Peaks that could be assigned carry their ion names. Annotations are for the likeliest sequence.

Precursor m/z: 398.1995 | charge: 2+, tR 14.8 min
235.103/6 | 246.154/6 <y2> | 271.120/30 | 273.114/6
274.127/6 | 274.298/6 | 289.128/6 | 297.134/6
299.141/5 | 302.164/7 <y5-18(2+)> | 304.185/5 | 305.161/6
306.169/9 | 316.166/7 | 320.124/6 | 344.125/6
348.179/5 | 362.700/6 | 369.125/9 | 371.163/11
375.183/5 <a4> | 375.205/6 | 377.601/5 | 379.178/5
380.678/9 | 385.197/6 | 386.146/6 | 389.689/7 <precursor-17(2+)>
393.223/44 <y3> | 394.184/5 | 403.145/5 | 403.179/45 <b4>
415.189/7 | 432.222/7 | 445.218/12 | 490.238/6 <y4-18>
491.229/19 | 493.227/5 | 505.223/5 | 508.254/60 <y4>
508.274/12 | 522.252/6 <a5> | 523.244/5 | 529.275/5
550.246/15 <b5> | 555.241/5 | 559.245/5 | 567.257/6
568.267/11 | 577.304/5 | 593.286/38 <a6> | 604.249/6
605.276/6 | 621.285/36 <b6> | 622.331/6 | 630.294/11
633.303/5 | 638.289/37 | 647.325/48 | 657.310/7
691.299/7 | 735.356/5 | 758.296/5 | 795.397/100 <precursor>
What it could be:
1) SSLDFAR (0.80)

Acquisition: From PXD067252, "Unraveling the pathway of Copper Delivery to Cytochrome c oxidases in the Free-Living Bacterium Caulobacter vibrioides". Organism: Caulobacter vibrioides NA1000. Experimental condition: strain: NA1000; material: whole cells. Enzyme: trypsin. Instrument for these spectra: timsTOF Pro.